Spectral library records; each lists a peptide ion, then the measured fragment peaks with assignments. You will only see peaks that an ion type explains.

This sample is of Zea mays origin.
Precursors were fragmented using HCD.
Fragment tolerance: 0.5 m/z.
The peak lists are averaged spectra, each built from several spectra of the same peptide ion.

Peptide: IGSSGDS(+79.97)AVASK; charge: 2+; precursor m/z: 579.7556
    129.04 54 [y1-18]
    143.15 29 [a2]
    147.10 40 [y1]
    171.05 76 [b2]
    234.17 36 [y2]
    258.17 25 [b3]
    305.17 87 [y3]
    404.30 27 [y4]
    451.21 16 [y9(2+)]
    475.25 27 [y5]
    494.89 16 [y10(2+)]
    531.10 52 [prec-98(2+)]
    544.17 48 [y6-98]
    716.41 52 [y8-98]
    803.45 30 [y9-98]
    814.38 27 [y8]
    901.49 19 [y9]
    947.56 100 [y11-98]
    948.47 27 [y11-98 M+1]
    1045.48 40 [y11]
Estimated confidence: 98%

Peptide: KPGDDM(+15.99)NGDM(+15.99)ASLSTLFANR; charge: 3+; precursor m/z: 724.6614
    175.16 19 [y1]
    226.25 11 [b2]
    272.18 10 [y2-17]
    360.24 16 [y3]
    473.93 13 [b9(2+)]
    490.30 10 [y4-17]
    507.36 59 [y4]
    508.42 15 [y4 M+1]
    547.35 16 [b10(2+)]
    620.37 28 [y5]
    621.42 12 [y5 M+1]
    660.40 9 [b6]
    721.47 37 [y6]
    722.54 18 [y6 M+1]
    808.54 100 [y7]
    809.50 34 [y7 M+1]
    921.62 38 [y8]
    922.64 16 [y8 M+1]
    946.47 25 [b9]
    947.48 10 [b9 M+1]
    1008.59 32 [y9]
    1009.65 16 [y9 M+1]
    1079.62 10 [y10]
Estimated confidence: 99%

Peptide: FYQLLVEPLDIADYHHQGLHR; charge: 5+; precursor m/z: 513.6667
    136.04 40 [Y immonium]
    175.18 42 [y1]
    283.23 29 [a2]
    311.20 16 [b2]
    312.23 18 [y2]
    374.38 27 [y6(2+)]
    411.27 12 [a3]
    439.30 73 [b3]
    442.93 35 [y7(2+)]
    482.38 44 [y4]
    524.33 54 [y8(2+) or a4]
    558.05 26 [y14(3+)]
    582.06 35 [y9(2+)]
    593.41 13 [y5-17]
    610.43 52 [y5]
    611.41 18 [y5 M+1]
    617.55 96 [y10(2+)]
    637.45 14 [a5]
    665.48 27 [b5]
    674.08 63 [y11(2+)]
    731.63 100 [y12(2+)]
    747.52 94 [y6]
    748.53 36 [y6 M+1]
    788.18 43 [y13(2+)]
    806.51 13 [y20(3+)]
    836.63 13 [y14(2+)]
    884.57 26 [y7]
    1047.67 16 [y8]
    1162.66 12 [y9]
Estimated confidence: 99%

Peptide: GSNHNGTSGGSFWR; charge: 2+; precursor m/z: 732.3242
    159.19 33 [W immonium]
    175.13 59 [y1]
    361.34 19 [y2]
    368.23 54 [a4]
    396.25 29 [b4]
    510.23 32 [b5]
    595.35 31 [y4]
    603.56 56 [y11(2+)]
    651.28 22 [b7-17]
    709.54 28 [y6]
    796.46 54 [y7]
    797.56 29 [y7 M+1]
    897.58 32 [y8]
    954.53 100 [y9]
    955.55 65 [y9 M+1]
    1068.56 94 [y10]
Estimated confidence: 99%